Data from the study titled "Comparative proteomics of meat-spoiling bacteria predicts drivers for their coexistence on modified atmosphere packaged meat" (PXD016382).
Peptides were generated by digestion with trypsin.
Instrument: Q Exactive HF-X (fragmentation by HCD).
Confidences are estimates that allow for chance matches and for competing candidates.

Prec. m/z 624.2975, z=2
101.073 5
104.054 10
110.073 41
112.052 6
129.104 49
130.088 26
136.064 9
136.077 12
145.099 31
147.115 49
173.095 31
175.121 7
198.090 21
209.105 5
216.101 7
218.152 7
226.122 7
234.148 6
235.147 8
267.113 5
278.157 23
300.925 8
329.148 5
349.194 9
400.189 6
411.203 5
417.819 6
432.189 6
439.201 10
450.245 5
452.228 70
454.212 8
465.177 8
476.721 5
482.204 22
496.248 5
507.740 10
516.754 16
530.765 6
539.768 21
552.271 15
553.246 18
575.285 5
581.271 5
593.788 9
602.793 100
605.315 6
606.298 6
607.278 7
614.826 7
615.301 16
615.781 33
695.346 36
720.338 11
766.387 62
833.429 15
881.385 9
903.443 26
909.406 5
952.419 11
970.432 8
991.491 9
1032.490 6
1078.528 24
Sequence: [Carbamyl]-TAEHAASSTAMK
ID confidence: probable, 85%
Modified residues: carbamylation on the N-terminus
Share of listed intensity explained: 65%
Neutral mass: 1246.580 Da
Residues whose order the peaks leave open: A6-S8
Fragment annotation: y9++ at 452.228; y8+ at 766.387; y1-H2O+ at 129.104; y1+ at 147.115; immonium H at 110.073; y7+ at 695.346; precursor-NH3++ at 615.781; int. TA-CO at 145.099; int. TA at 173.095; y1-NH3+ at 130.088; y9+ at 903.443; y2+ at 278.157; b4+ at 482.204; b2-H2O+ at 198.090; b5+ at 553.246; y10++ at 516.754; y11++ at 552.271; b10-H2O+ at 952.419; y10-H2O++ at 507.740; immonium M at 104.054; b9-H2O+ at 881.385; y3+ at 349.194; b10+ at 970.432; a4+ at 454.212; y6-NH3+ at 607.278; b2+ at 216.101; y6-H2O+ at 606.298; y10+ at 1032.490; int. HA at 209.105; int. EH at 267.113; b10-H2O++ at 476.721; y4+ at 450.245